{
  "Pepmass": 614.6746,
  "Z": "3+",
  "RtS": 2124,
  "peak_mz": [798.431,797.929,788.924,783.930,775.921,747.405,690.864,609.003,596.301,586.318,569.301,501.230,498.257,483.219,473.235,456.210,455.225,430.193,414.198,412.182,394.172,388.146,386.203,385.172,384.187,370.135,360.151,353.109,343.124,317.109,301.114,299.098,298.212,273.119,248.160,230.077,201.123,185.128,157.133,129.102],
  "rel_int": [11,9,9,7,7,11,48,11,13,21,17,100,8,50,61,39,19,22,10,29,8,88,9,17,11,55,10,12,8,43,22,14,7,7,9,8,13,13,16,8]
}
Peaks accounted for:
m/z 248.160: y2
m/z 690.864: b12(2+)
m/z 747.405: b13(2+)
m/z 797.929: b14(2+)
m/z 129.102: y1-18
m/z 788.924: b14-18(2+)
m/z 609.003: prec-17(3+)
m/z 798.431: b14(2+) isotope
Best match: RALRETLPAEQDLTTK (0.55)
Precursor neutral mass: 1841.002 Da

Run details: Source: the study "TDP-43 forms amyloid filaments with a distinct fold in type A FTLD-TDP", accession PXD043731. Species of origin: Homo sapiens. Digest: chymotrypsin. MS instrument: Orbitrap Eclipse | fragmentation: HCD.